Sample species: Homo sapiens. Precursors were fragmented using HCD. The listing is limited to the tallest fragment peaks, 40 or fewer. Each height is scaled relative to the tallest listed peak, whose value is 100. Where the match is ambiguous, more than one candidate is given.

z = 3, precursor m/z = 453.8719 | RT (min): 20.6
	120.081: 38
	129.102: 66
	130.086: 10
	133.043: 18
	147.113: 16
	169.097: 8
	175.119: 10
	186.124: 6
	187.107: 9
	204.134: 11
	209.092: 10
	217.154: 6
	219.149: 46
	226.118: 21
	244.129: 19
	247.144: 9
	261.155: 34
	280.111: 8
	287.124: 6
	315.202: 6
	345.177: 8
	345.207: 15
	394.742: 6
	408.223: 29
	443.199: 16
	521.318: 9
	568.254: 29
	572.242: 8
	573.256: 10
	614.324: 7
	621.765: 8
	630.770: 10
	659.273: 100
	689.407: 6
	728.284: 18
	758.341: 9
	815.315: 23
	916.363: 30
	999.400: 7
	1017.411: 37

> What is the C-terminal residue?
Lysine, K.

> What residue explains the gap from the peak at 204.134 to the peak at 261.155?
The spacing of 57.021 matches glycine (G), whose residue mass is 57.021.

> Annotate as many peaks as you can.
ion	m/z
y1	147.11
y2	204.13
y3	261.16
y4	408.22
y5	568.25
y6	728.28
y7	815.32
y8	916.36
y9	1017.41
y10++	573.26
y11++	630.77
y1-H2O	129.10
y1-NH3	130.09
y2-H2O	186.12
y3-NH3	244.13
y9-H2O	999.40
y11-H2O++	621.77
a2	187.11
a3	315.20
int(DKT)	345.18
Imm-F	120.08
Imm-C(cam)	133.04

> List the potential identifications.
VDKTTSC(+57.02)C(+57.02)FGGK
Estimated probability: 99%

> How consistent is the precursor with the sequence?
Calculated m/z: 453.8726; error: -1.5 ppm.

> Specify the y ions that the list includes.
y1, y2, y3, y4, y5, y6, y7, y8, y9, y10 and y11.

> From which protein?
Regucalcin (RGN, Q15493), residues 242 to 253.